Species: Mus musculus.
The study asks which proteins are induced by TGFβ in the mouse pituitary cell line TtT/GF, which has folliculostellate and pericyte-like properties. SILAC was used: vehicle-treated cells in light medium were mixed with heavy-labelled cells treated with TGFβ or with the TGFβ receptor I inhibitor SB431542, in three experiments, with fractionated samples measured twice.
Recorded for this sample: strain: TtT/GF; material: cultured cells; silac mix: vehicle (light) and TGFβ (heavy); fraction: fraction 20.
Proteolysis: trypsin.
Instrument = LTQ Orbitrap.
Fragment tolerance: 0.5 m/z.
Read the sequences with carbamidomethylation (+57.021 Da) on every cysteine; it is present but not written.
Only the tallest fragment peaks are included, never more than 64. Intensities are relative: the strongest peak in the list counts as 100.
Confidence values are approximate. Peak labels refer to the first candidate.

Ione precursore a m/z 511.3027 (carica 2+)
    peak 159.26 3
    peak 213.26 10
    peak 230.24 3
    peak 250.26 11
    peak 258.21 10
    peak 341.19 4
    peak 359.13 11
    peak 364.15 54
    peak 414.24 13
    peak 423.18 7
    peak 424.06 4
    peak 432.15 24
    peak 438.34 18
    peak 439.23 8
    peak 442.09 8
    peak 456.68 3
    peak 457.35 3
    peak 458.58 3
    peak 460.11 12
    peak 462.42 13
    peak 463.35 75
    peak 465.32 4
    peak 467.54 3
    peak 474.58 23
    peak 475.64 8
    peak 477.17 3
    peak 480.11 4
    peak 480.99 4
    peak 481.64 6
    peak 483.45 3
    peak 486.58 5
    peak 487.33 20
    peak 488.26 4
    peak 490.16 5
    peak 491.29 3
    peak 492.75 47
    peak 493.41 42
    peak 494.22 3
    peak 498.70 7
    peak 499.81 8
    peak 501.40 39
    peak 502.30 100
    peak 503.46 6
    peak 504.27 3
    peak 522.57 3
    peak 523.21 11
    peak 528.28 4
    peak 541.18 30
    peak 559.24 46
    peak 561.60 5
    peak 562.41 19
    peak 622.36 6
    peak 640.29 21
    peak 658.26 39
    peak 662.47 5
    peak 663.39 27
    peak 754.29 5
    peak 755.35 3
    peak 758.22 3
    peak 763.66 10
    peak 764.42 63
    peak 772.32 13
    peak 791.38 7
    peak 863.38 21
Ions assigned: 250.26 = y2 +PK[Label:13C(6)], 364.15 = y3 +N, 463.35 = y4 +V, 562.41 = y5 +V, 663.39 = y6 +T, 764.42 = y7 +T, 863.38 = y8 +V, 258.21 = b3 +SAV, 359.13 = b4 +T, 460.11 = b5 +T, 559.24 = b6 +V, 658.26 = b7 +V, 772.32 = b8 +N, 341.19 = b4-H2O, 442.09 = b5-H2O, 541.18 = b6-H2O, 640.29 = b7-H2O, 754.29 = b8-H2O, 230.24 = a3, 432.15 = y8²⁺ or a5, 502.30 = precursor-H2O²⁺
Peptide: SAVTTVVNPK[Label:13C(6)]
Conf.: 0.99
Competing matches: none close
Modified residues: a heavy SILAC label on K10 | Elemental formula: C38[13C]6H78N12O15 | Monoisotopic mass: 1020.5911 Da | Mass error: -0.2 ppm | Explained intensity: 60% | Backbone bonds with an ion: 7 of 9 | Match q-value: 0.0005 | Source protein: Integrin beta-1 (Itgb1, P09055) | Organism: Mus musculus | Measured neutral mass: 1020.591 Da